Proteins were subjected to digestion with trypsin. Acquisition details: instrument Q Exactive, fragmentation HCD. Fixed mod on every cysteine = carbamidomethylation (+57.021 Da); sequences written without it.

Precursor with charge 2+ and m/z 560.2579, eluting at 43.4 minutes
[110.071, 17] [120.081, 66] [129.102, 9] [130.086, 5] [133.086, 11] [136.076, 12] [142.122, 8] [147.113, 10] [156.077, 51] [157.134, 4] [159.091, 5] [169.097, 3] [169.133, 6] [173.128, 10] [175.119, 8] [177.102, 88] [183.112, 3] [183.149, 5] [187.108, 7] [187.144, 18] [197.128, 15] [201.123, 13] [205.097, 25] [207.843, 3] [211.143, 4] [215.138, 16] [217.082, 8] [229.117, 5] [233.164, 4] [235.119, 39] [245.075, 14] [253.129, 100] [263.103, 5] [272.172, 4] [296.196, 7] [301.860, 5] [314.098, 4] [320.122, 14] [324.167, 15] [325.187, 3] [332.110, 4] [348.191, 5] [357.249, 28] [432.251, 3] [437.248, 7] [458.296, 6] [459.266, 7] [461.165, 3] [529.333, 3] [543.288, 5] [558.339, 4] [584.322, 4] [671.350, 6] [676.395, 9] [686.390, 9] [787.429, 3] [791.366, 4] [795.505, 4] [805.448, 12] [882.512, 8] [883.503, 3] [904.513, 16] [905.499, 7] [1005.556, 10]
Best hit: GFDESFLAPH
Match confidence: very high, 99%
Modified residues: none
Mass error: -1.8 ppm
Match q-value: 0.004
Measured neutral mass: 1118.501 Da
Fragment annotation:
* 110.071 = immonium H
* 120.081 = immonium F
* 156.077 = y1+
* 169.097 = internal-AP
* 177.102 = a2+
* 205.097 = b2+
* 217.082 = internal-ES
* 235.119 = y2-H2O+
* 245.075 = internal-DE
* 253.129 = y2+
* 263.103 = internal-FD
* 314.098 = internal-DES-H2O
* 320.122 = b3+
* 324.167 = y3+
* 332.110 = internal-DES
* 348.191 = internal-SFL
* 437.248 = y4+
* 584.322 = y5+
* 671.350 = y6+